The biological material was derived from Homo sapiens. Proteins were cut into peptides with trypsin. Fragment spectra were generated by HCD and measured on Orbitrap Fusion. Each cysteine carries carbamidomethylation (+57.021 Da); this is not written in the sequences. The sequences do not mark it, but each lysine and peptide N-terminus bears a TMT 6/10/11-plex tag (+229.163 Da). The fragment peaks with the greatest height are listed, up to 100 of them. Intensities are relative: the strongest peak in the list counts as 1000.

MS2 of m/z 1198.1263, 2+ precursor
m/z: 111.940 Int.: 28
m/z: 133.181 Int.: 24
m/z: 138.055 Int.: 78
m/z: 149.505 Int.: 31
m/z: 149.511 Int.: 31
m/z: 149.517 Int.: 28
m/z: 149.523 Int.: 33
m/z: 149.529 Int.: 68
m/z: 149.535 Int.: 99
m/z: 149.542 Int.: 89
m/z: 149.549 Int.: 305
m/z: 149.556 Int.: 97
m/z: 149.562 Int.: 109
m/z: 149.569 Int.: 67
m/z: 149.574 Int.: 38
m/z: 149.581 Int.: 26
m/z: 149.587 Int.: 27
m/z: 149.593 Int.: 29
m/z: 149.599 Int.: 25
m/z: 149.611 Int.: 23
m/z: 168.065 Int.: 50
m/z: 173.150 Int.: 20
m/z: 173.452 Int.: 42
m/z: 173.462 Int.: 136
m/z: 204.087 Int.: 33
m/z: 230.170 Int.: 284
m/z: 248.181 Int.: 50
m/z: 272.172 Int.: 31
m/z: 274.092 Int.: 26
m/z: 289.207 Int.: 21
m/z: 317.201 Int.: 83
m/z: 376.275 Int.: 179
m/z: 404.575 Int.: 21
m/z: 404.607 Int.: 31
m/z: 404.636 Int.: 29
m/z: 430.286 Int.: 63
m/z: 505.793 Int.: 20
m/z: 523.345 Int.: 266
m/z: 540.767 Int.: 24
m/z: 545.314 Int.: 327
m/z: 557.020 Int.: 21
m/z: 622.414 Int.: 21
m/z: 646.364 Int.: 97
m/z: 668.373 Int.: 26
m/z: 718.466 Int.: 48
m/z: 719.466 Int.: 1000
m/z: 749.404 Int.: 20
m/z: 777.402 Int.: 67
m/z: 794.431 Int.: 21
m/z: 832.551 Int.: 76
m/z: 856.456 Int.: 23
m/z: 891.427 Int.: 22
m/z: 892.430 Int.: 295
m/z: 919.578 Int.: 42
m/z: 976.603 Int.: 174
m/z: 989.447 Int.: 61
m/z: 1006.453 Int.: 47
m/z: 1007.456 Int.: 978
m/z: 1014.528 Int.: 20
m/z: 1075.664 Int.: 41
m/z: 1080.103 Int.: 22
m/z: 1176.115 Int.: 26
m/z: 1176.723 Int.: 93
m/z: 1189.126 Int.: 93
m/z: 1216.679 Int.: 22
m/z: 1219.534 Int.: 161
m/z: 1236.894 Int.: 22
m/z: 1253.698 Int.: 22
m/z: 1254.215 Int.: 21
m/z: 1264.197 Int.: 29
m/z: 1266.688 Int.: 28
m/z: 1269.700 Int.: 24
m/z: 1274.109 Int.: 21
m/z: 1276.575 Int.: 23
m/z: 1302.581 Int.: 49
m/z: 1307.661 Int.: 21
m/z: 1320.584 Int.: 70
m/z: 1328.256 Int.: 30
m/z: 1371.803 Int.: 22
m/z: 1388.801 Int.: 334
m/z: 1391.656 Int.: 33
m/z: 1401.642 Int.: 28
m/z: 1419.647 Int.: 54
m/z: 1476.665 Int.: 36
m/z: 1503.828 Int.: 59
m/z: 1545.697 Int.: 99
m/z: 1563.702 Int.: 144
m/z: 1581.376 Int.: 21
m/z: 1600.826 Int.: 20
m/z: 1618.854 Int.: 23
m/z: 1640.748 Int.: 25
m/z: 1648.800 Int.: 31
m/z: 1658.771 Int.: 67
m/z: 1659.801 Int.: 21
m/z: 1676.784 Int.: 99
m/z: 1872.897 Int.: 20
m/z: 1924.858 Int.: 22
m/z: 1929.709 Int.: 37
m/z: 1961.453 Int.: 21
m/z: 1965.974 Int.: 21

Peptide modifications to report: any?
No, none.

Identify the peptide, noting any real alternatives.
SLDTMDDPDTVGSIPVFK (0.99)

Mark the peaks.
230.170 (whole tag), 289.207 (a1), 317.201 (b1), 376.275 (y1), 430.286 (b2), 523.345 (y2), 545.314 (b3), 622.414 (y3), 646.364 (b4), 719.466 (y4), 749.404 (a5), 777.402 (b5), 832.551 (y5), 892.430 (b6), 919.578 (y6), 976.603 (y7), 989.447 (b7-H2O), 1007.456 (b7), 1075.664 (y8), 1176.723 (y9), 1189.126 (precursor-H2O^2), 1219.534 (b9), 1302.581 (b10-H2O), 1320.584 (b10), 1388.801 (y11), 1391.656 (a11), 1401.642 (b11-H2O), 1419.647 (b11), 1476.665 (b12), 1503.828 (y12), 1545.697 (b13-H2O), 1563.702 (b13), 1618.854 (y13), 1648.800 (a14), 1658.771 (b14-H2O), 1676.784 (b14), 1872.897 (b16), 1965.974 (y16)

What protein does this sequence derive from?
Isoform 3 of ATP-dependent 6-phosphofructokinase, muscle type (PFKM, P08237-3), residues 50 to 67.

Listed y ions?
y1, y2, y3, y4, y5, y6, y7, y8, y9, y11, y12, y13 and y16.